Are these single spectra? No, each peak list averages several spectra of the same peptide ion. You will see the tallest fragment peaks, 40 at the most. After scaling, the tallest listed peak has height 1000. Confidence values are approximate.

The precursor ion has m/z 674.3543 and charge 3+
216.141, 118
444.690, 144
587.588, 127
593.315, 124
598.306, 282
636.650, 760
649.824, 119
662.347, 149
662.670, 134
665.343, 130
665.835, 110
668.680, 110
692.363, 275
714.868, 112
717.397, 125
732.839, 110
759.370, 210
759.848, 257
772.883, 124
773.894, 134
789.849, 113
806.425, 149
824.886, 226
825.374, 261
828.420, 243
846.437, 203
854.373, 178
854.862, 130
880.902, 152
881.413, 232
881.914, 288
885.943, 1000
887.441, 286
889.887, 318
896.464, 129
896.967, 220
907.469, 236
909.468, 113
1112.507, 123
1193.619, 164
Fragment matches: 806.425 y7, 907.469 y8 +T, 665.343 y12(2+), 714.868 y13(2+) +V, 828.420 y16(2+) +GGL, 885.943 y17(2+) +D, 636.650 y18(3+) +H, 593.315 b6, 692.363 b7 +V, 759.370 b15(2+), 824.886 b16(2+) +M, 881.413 b17(2+) +I, 649.824 b13-18(2+), 668.680 p-17(3+), 665.835 y12(2+) iso1, 825.374 b16(2+) iso1, 881.914 b17(2+) iso1
Top candidate: LHDGGLVHGDLTTSNMIIK - near certain, 99%
Monoisotopic mass: 2020.0412 Da; Matched intensity: 54%; Backbone bonds with an ion: 10 of 18

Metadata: Sample: Zea mays. The data were collected using CID fragmentation.